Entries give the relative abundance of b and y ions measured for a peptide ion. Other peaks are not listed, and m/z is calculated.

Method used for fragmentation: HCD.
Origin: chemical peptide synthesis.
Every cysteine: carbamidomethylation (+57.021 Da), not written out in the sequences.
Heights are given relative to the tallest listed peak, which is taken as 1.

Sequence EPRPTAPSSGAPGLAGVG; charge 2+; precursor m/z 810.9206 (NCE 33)
175.108,0.140 (y2)
232.129,0.040 (y3)
303.166,0.070 (y4)
383.204,0.100 (b3)
416.250,0.010 (y5)
490.743,0.100 (b10^2+)
526.262,0.170 (b11^2+)
570.325,0.560 (y7)
574.788,0.040 (b12^2+)
581.304,0.050 (b5)
603.299,0.170 (b13^2+)
652.341,0.170 (b6)
659.841,0.140 (b14^2+)
695.360,0.080 (b15^2+)
723.870,0.070 (b16^2+)
749.394,0.010 (b7)
773.405,0.010 (b17^2+)
836.426,0.040 (b8)
923.458,0.110 (b9)
969.500,0.020 (y12)
980.480,0.140 (b10)
1051.517,1.000 (b11)
1205.591,0.170 (b13)
1318.675,0.090 (b14)
1389.712,0.030 (b15)
1446.734,0.080 (b16)

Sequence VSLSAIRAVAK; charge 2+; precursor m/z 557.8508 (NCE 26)
147.113,0.390 (y1)
187.108,0.320 (b2)
218.150,0.470 (y2)
300.192,0.020 (b3)
387.224,0.030 (b4)
388.255,0.080 (y4)
399.745,0.080 (b8^2+)
408.259,0.140 (y8^2+)
458.261,0.050 (b5)
464.801,0.830 (y9^2+)
508.317,0.970 (y10^2+)
544.357,0.150 (y5)
657.441,0.300 (y6)
727.446,0.040 (b7)
728.478,0.390 (y7)
798.483,0.210 (b8)
815.510,1.000 (y8)
897.552,0.600 (b9)
928.594,0.420 (y9)
968.589,0.600 (b10)
1015.626,0.300 (y10)

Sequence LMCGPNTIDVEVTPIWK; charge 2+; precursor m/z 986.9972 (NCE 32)
147.113,0.070 (y1)
245.132,0.150 (b2)
333.192,0.560 (y2)
405.162,0.110 (b3)
446.276,0.050 (y3)
543.329,1.000 (y4)
644.377,0.330 (y5)
743.445,0.130 (y6)
756.409,0.060 (y13^2+)
774.327,0.040 (b7)
864.935,0.020 (y15^2+)
872.488,0.270 (y7)
887.411,0.020 (b8)
971.556,0.240 (y8)
1086.583,0.590 (y9)
1199.667,0.330 (y10)
1300.715,0.140 (y11)
1414.758,0.060 (y12)
1511.810,0.120 (y13)
1568.832,0.160 (y14)
1728.863,0.030 (y15)

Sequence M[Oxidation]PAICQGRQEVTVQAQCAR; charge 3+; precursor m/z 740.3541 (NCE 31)
175.119,0.110 (y1)
245.095,0.320 (b2)
246.156,0.040 (y2)
316.133,0.230 (b3)
429.217,0.060 (b4)
534.245,0.060 (y4)
594.268,0.120 (b10^2+)
605.282,0.250 (y5)
643.803,0.080 (b11^2+)
694.326,0.090 (b12^2+)
733.341,0.420 (y6)
751.878,0.150 (y13^2+)
807.890,0.060 (b14^2+)
815.908,0.150 (y14^2+)
832.409,0.130 (y7)
895.923,1.000 (y15^2+)
933.457,0.300 (y8)
952.465,0.730 (y16^2+)
987.983,0.560 (y17^2+)
1032.526,0.080 (y9)
1036.510,0.370 (y18^2+)
1161.568,0.040 (y10)

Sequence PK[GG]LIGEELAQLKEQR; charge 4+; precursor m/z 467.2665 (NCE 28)
175.119,0.040 (y1)
227.145,0.010 (b3^2+)
280.661,0.020 (y4^2+)
283.687,0.020 (b4^2+)
291.503,0.010 (y7^3+)
303.178,0.160 (y2)
312.197,0.030 (b5^2+)
329.198,0.040 (y8^3+)
337.203,0.070 (y5^2+)
340.198,0.090 (b2)
376.719,0.050 (b6^2+)
401.233,0.140 (y6^2+)
432.220,0.170 (y3)
434.233,0.020 (y11^3+)
436.751,0.850 (y7^2+)
441.240,0.020 (b7^2+)
453.282,0.310 (b3)
493.293,0.860 (y8^2+)
557.814,1.000 (y9^2+)
560.315,0.240 (y4)
566.366,0.400 (b4)
622.336,0.250 (y10^2+)
623.388,0.400 (b5)
650.846,0.640 (y11^2+)
673.399,0.260 (y5)
707.388,0.020 (y12^2+)
752.430,0.290 (b6)
763.930,0.020 (y13^2+)
801.458,0.130 (y6)
872.495,0.140 (y7)
881.473,0.180 (b7)
985.579,0.010 (y8)

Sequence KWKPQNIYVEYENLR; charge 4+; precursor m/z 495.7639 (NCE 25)
175.119,0.160 (y1)
201.627,0.010 (y3^2+)
266.148,0.020 (y4^2+)
288.203,0.160 (y2)
315.182,0.090 (b2)
347.680,0.350 (y5^2+)
353.531,0.020 (b8^3+)
391.719,0.010 (b6^2+)
402.246,0.810 (y3)
412.201,0.010 (y6^2+)
443.277,0.060 (b3)
448.261,0.470 (b7^2+)
529.793,0.920 (b8^2+)
531.289,1.000 (y4)
543.267,0.010 (y8^2+)
579.327,0.680 (b9^2+)
643.848,0.750 (b10^2+)
668.388,0.020 (b5)
694.352,0.960 (y5)
725.380,0.110 (b11^2+)
782.431,0.010 (b6)
789.901,0.010 (b12^2+)
823.394,0.210 (y6)
895.515,0.030 (b7)
922.463,0.030 (y7)
1058.578,0.030 (b8)
1286.689,0.010 (b10)

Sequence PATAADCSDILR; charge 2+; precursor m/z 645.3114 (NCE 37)
169.097,1.000 (b2)
175.119,0.630 (y1)
270.145,0.540 (b3)
288.203,0.150 (y2)
341.182,0.130 (b4)
401.287,0.650 (y3)
412.219,0.030 (b5)
516.314,0.070 (y4)
527.246,0.020 (b6)
603.346,0.220 (y5)
763.377,0.980 (y6)
878.404,0.710 (y7)
949.441,0.960 (y8)
1020.478,0.660 (y9)
1121.526,0.880 (y10)
1192.563,0.590 (y11)

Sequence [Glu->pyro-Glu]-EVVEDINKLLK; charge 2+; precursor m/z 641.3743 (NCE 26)
147.113,0.970 (y1)
211.108,0.050 (b2)
260.197,0.550 (y2)
310.176,0.730 (b3)
364.755,0.030 (y6^2+)
373.281,0.220 (y3)
422.269,0.240 (y7^2+)
439.219,0.140 (b4)
455.237,0.070 (b8^2+)
486.790,0.760 (y8^2+)
501.376,0.110 (y4)
511.779,0.020 (b9^2+)
536.324,1.000 (y9^2+)
554.246,0.310 (b5)
585.858,0.020 (y10^2+)
615.419,0.320 (y5)
667.330,0.130 (b6)
728.503,0.210 (y6)
781.373,0.020 (b7)
843.530,0.350 (y7)
909.468,0.040 (b8)
972.572,0.310 (y8)
1022.552,0.210 (b9)
1071.641,0.030 (y9)
1135.636,0.210 (b10)

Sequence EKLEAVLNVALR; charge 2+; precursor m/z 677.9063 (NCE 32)
175.119,0.177 (y1)
258.145,0.271 (b2)
288.203,0.059 (y2)
359.240,0.141 (y3)
371.229,0.553 (b3)
458.309,0.106 (y4)
500.271,0.118 (b4)
571.309,0.082 (b5)
572.352,0.353 (y5)
613.385,0.188 (y11^2+)
670.377,0.059 (b6)
685.436,0.800 (y6)
783.461,0.024 (b7)
784.504,0.612 (y7)
855.541,0.894 (y8)
984.584,1.000 (y9)
1097.668,0.965 (y10)

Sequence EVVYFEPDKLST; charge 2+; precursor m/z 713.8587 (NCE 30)
120.066,0.210 (y1)
207.098,0.130 (y2)
229.118,1.000 (b2)
328.187,0.450 (b3)
448.277,0.100 (y4)
468.737,0.020 (y8^2+)
491.250,0.100 (b4)
563.304,0.030 (y5)
638.318,0.050 (b5)
660.356,0.770 (y6)
767.361,0.060 (b6)
789.399,0.180 (y7)
936.467,0.270 (y8)
1099.531,0.310 (y9)
1198.599,0.130 (y10)
1220.620,0.080 (b10)
1307.652,0.030 (b11)

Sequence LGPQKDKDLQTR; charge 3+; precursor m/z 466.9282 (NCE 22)
171.113,0.208 (b2)
259.158,0.021 (y4^2+)
276.167,0.042 (y2)
380.719,0.125 (y6^2+)
384.224,0.188 (b7^2+)
404.225,0.188 (y3)
438.233,0.062 (y7^2+)
441.738,0.292 (b8^2+)
498.280,0.146 (b9^2+)
502.280,0.125 (y8^2+)
517.309,0.167 (y4)
566.309,0.062 (y9^2+)
614.836,0.833 (y10^2+)
632.336,0.167 (y5)
639.346,0.042 (b6)
643.347,1.000 (y11^2+)

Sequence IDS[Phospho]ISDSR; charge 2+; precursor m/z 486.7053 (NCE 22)
175.119,0.050 (y1)
229.118,0.580 (b2)
262.151,0.600 (y2)
377.178,0.150 (y3)
396.117,0.180 (b3)
430.163,0.100 (y7^2+)
464.210,1.000 (y4)
577.294,0.220 (y5)
596.233,0.010 (b5)
711.260,0.180 (b6)
744.292,0.660 (y6)
859.319,0.770 (y7)